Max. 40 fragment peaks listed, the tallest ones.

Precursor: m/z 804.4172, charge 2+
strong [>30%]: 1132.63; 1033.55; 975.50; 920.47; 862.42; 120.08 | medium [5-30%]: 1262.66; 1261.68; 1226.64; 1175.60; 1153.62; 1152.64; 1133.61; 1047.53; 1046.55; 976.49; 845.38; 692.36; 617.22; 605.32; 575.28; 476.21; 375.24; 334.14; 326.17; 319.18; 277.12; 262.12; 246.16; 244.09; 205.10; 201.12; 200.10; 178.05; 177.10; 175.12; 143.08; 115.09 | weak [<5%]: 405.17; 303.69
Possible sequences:
  AAGFEVIDLSTESLR [0.99]
Modifications: none; Monoisotopic mass: 1606.8203 Da; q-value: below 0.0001; From protein: NADPH:quinone reductase and related Zn-dependent oxidoreductase (RAM_18030, A0A9R0NWT2); Neutral mass: 1606.820 Da
Matched peaks:
  115.09 a2
  120.08 immonium F
  143.08 b2
  175.12 y1
  177.10 int. GF-28
  200.10 b3
  201.12 int. LS
  205.10 int. GF
  277.12 int. FE
  334.14 int. GFE
  375.24 y3
  405.17 int. AGFE
  476.21 b5
  575.28 b6
  605.32 y5
  692.36 y6
  920.47 y8
  1033.55 y9
  1132.63 y10
  1261.68 y11

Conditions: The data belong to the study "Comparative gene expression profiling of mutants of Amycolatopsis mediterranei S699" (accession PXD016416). The biological source of the sample is Amycolatopsis mediterranei S699. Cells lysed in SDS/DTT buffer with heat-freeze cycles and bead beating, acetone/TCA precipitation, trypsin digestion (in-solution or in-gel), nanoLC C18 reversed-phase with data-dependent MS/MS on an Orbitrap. The sample: material: cells. The proteins underwent trypsin digestion. Source instrument: Q Exactive.